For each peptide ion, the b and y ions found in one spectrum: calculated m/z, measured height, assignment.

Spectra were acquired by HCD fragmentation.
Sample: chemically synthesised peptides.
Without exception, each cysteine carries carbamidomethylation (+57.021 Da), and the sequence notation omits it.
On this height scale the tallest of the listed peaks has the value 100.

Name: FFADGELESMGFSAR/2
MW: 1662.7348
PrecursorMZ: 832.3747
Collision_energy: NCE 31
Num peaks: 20
175.12 14 y1
246.16 7 y2
295.14 83 b2
333.19 19 y3
366.18 14 b3
378.18 1 y7 2+
480.26 9 y4
481.21 13 b4
537.28 41 y5
667.27 8 b6
668.32 25 y6
755.35 100 y7
780.36 2 b7
884.39 100 y8
997.48 98 y9
1126.52 20 y10
1183.54 85 y11
1298.57 68 y12
1369.61 100 y13
1516.67 3 y14

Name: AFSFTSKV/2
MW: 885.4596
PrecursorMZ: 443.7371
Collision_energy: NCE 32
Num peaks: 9
118.09 26 y1
219.11 57 b2
246.18 60 y2
306.14 13 b3
333.21 44 y3
434.26 59 y4
581.33 30 y5
668.36 100 y6
815.43 8 y7

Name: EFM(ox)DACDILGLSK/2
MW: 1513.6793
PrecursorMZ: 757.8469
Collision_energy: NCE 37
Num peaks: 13
147.11 24 y1
234.14 89 y2
277.12 9 b2
347.23 18 y3
404.25 100 y4
424.15 5 b3
517.33 58 y5
630.42 20 y6
745.45 16 y7
905.48 28 y8
976.51 15 y9
1091.54 20 y10
1238.58 2 y11

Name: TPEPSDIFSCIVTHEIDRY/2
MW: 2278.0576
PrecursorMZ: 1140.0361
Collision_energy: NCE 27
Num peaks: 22
328.15 10 b3
338.18 12 y2
566.29 5 y4
627.26 11 b6
695.34 9 y5
740.35 9 b7
826.91 9 y13 2+
832.39 9 y6
887.41 4 b8
933.44 22 y7
976.46 100 y16 2+
1032.51 11 y8
1040.99 35 y17 2+
1049.50 10 b18 2+
1089.51 20 y18 2+
1145.59 4 y9
1305.63 6 y10
1346.63 5 b12
1392.66 9 y11
1539.73 9 y12
1652.81 5 y13
1713.78 4 b15

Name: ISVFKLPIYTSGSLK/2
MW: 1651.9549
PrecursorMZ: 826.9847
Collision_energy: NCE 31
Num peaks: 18
147.11 19 y1
201.12 12 b2
260.20 10 y2
300.19 12 b3
404.25 3 y4
447.26 3 b4
491.28 6 y5
575.36 10 b5
592.33 6 y6
677.39 6 y12 2+
688.44 34 b6
726.93 3 y13 2+
755.39 9 y7
770.44 8 y14 2+
965.53 100 y9
1078.61 34 y10
1206.71 13 y11
1353.78 10 y12

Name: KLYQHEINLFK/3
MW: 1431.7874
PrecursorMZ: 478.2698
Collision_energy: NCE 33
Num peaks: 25
147.11 100 y1
242.19 9 b2
261.16 6 y4 2+
294.18 64 y2
335.69 11 b5 2+
400.21 26 b6 2+
407.27 15 y3
450.75 26 y7 2+
456.75 17 b7 2+
513.77 64 b8 2+
514.78 15 y8 2+
521.31 23 y4
533.31 4 b4
570.31 11 b9 2+
596.31 21 y9 2+
634.39 36 y5
643.85 2 b10 2+
652.85 26 y10 2+
670.37 17 b5
763.43 28 y6
799.41 13 b6
900.49 34 y7
912.49 4 b7
1026.54 11 b8
1028.55 9 y8

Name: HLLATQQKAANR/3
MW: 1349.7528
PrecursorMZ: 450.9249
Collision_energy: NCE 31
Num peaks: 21
175.12 18 y1
251.15 64 b2
280.17 4 y5 2+
289.16 2 y2
360.20 23 y3
364.23 14 b3
431.24 100 y4
435.27 21 b4
458.75 19 y8 2+
494.27 26 y9 2+
496.29 3 b9 2+
536.32 11 b5
550.81 54 y10 2+
559.33 50 y5
607.35 23 y11 2+
664.38 10 b6
687.39 34 y6
792.44 7 b7
815.45 9 y7
916.50 10 y8
987.53 8 y9

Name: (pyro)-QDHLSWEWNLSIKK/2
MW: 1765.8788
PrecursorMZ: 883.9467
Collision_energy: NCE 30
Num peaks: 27
147.11 9 y1
275.21 31 y2
364.13 100 b3
388.29 8 y3
475.32 21 y4
477.21 49 b4
564.24 40 b5
588.41 7 y5
590.25 2 b9 2+
646.79 2 b10 2+
690.30 1 b11 2+
702.45 11 y6
750.32 8 b6
770.92 15 y12 2+
810.89 2 b13 2+
879.36 26 b7
888.53 25 y7
1017.57 26 y8
1065.44 9 b8
1179.49 14 b9
1203.65 27 y9
1290.68 55 y10
1292.57 10 b10
1379.60 6 b11
1403.77 11 y11
1492.69 2 b12
1620.78 2 b13